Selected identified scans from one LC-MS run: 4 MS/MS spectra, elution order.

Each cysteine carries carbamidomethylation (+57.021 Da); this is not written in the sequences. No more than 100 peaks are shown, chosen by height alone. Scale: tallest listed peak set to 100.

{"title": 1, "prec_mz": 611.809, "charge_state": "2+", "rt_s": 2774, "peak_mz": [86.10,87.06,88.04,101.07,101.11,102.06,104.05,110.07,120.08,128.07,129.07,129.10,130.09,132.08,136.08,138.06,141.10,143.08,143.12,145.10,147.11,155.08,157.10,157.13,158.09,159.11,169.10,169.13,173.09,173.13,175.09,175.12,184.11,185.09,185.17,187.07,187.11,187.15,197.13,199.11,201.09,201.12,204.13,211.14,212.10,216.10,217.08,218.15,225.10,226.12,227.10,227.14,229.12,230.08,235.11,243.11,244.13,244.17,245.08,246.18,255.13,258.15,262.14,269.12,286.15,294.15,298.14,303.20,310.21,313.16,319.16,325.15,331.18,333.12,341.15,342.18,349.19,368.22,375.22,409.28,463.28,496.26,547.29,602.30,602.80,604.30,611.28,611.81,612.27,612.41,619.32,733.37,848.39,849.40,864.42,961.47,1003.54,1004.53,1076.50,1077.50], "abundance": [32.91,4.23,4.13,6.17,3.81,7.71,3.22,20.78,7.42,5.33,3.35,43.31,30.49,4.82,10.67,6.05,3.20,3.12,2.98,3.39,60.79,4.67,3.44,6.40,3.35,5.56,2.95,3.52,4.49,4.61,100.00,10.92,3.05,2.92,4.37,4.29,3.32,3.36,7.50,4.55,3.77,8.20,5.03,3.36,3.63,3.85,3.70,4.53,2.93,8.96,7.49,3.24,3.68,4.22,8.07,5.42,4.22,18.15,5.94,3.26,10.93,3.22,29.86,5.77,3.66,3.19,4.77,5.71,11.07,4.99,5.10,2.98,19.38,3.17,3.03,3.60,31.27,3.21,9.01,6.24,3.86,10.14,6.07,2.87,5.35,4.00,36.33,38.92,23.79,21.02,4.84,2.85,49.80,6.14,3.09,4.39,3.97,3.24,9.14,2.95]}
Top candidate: ERYGIGGDIDK
Probability correct: 99%
Runners-up: -
Residues whose order the peaks leave open: Y3-I5
Annotation:
imm L/I: 86.10
imm D: 88.04
imm K: 101.11
a1+: 102.06
y1-H2O+: 129.10
y1-NH3+: 130.09
imm Y: 136.08
y1+: 147.11
internal GGD: 230.08
y2-H2O+: 244.13
y2+: 262.14
b2-NH3+: 269.12
b2+: 286.15
y3+: 375.22
y10++: 547.29
b5-NH3+: 602.30
prec-H2O++: 602.80
y6+: 604.30
prec++: 611.81
b5+: 619.32
b7+: 733.37
b8+: 848.39
b8+ iso1: 849.40
b9+: 961.47
b10+: 1076.50
b10+ iso1: 1077.50

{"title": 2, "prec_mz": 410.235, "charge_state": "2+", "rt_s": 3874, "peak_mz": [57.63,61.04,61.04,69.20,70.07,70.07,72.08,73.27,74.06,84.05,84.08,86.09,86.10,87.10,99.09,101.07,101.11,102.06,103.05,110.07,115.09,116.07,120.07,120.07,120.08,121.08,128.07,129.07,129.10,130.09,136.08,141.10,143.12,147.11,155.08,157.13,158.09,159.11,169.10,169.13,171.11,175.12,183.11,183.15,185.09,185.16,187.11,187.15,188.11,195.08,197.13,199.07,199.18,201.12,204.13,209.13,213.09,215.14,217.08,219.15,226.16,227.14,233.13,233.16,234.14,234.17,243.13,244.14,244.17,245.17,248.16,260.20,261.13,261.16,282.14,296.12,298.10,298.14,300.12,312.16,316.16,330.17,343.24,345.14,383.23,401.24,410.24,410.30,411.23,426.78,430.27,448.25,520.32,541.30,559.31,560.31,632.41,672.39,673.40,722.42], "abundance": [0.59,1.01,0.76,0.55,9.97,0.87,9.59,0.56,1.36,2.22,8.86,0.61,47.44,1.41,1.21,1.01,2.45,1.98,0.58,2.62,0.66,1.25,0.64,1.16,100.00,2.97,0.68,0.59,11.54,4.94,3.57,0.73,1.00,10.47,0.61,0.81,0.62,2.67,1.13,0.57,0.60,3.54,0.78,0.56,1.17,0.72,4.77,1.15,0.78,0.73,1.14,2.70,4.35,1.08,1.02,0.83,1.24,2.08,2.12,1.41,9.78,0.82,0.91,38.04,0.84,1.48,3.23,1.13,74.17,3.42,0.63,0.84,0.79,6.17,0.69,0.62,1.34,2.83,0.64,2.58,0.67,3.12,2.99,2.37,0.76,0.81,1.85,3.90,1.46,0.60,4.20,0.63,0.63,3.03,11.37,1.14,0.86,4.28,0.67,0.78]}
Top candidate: FLESVPK
Probability correct: 99%
Runners-up: -
Residues whose order the peaks leave open: none
Annotation:
imm P: 70.07
imm V: 72.08
imm E-H2O: 84.05
imm K-NH3: 84.08
imm L/I: 86.10
imm L/I iso1: 87.10
imm K: 101.11
imm E: 102.06
imm F: 120.08
imm F iso1: 121.08
y1-H2O+: 129.10
y1-NH3+: 130.09
y1+: 147.11
internal SV-CO: 159.11
internal SV-H2O: 169.10
internal VP-CO: 169.13
internal SV: 187.11
internal VP: 197.13
internal ES-H2O: 199.07
internal LE-CO: 215.14
internal ES: 217.08
y2-H2O+: 226.16
y2-NH3+: 227.14
a2+: 233.16
a2+ iso1: 234.17
internal LE: 243.13
y2+: 244.17
y2+ iso1: 245.17
b2+: 261.16
internal LES-H2O: 312.16
internal LES: 330.17
y3+: 343.24
y4+: 430.27
y5-H2O+: 541.30
y5+: 559.31
y5+ iso1: 560.31
y6+: 672.39
y6+ iso1: 673.40

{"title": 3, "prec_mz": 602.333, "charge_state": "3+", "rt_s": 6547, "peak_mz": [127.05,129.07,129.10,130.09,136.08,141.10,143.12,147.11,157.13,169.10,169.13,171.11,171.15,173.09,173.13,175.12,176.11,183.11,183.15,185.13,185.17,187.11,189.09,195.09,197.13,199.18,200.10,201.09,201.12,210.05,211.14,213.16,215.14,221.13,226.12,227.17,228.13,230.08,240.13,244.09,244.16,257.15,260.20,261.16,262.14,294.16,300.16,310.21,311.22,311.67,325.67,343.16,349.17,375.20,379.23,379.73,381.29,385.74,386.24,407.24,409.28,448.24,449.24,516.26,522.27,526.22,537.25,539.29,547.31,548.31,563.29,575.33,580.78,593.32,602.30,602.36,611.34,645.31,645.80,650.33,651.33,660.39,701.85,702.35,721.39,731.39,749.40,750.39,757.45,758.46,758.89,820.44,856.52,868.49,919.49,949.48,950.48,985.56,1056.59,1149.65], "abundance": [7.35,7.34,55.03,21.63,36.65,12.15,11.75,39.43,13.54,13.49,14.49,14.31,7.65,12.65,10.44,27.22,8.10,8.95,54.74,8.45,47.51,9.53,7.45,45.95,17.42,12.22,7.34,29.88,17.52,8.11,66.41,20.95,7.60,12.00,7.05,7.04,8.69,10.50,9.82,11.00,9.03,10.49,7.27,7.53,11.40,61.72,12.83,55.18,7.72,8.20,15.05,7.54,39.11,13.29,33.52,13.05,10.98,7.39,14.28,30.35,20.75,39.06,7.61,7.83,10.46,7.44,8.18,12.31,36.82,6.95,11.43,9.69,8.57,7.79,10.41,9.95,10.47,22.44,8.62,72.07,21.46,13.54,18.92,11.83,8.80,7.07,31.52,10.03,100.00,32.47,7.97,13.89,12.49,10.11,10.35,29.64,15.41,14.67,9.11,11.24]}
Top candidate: GHVIDQVAEVPLVVSDK
Probability correct: 99%
Runners-up: -
Residues whose order the peaks leave open: G1-H2
Annotation:
y1-H2O+: 129.10
y1-NH3+: 130.09
internal VA-CO: 143.12
y1+: 147.11
internal VS-H2O: 169.10
internal VP-CO: 169.13
internal VA: 171.11
internal AE-CO: 173.09
internal PL-CO: 183.15
internal VI-CO: 185.17
internal VS: 187.11
b2+: 195.09
internal VP: 197.13
internal AE: 201.09
internal PL: 211.14
internal VI: 213.16
internal QV: 228.13
internal DQ: 244.09
y2+: 262.14
b3+: 294.16
internal VAE: 300.16
internal VPL: 310.21
internal VPL iso1: 311.22
b6++: 325.67
internal DQV: 343.16
y3+: 349.17
b7++: 375.20
y7++: 379.23
y7++ iso1: 379.73
b4+: 407.24
internal VPLV: 409.28
y4+: 448.24
y4+ iso1: 449.24
b10-NH3++: 516.26
b5+: 522.27
y5+: 547.31
y5+ iso1: 548.31
internal PLVVSD: 611.34
b6+: 650.33
b6+ iso1: 651.33
y6+: 660.39
b7-H2O+: 731.39
b7+: 749.40
y7+: 757.45
b8+: 820.44
y8+: 856.52
b9+: 949.48
b9+ iso1: 950.48
y9+: 985.56
y10+: 1056.59

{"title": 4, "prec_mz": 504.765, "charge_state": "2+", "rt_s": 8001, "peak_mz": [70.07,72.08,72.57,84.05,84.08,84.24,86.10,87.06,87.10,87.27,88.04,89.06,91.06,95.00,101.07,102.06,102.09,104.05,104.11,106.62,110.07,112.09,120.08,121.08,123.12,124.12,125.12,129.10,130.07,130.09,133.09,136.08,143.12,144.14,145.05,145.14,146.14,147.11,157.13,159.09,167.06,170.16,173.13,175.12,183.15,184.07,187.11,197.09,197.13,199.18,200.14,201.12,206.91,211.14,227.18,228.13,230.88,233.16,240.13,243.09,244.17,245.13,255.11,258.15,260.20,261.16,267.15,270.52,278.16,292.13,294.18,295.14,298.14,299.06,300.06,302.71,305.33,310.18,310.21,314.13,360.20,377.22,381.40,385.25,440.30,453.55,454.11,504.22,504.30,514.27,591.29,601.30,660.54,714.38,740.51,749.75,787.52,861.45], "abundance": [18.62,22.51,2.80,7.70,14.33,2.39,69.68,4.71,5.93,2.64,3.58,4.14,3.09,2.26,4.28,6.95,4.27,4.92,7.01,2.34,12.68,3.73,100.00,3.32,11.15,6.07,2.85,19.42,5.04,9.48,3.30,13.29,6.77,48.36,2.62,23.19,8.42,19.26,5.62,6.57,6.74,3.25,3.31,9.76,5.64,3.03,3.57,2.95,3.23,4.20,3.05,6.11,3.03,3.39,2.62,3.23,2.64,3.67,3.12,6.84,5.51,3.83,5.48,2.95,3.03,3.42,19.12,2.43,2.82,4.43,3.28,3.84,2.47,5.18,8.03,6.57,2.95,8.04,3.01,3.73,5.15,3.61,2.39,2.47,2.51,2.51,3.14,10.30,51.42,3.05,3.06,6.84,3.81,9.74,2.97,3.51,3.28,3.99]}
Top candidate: FFLSGFYK
Probability correct: 99%
Runners-up: -
Residues whose order the peaks leave open: G5-F6
Annotation:
imm K-NH3: 84.08
imm L/I: 86.10
imm L/I iso1: 87.10
imm F: 120.08
imm F iso1: 121.08
y1-H2O+: 129.10
y1-NH3+: 130.09
imm Y: 136.08
y1+: 147.11
internal LSG-H2O: 240.13
internal LSG: 258.15
a2+: 267.15
internal SGF: 292.13
b2+: 295.14
y2+: 310.18
y4+: 514.27
y5+: 601.30
y6+: 714.38
y7+: 861.45

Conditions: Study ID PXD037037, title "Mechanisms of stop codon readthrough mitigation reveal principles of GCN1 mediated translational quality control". Species in the dataset: Caenorhabditis elegans and Homo sapiens. The digestion used trypsin. Note that the data were acquired on Q Exactive HF with HCD fragmentation.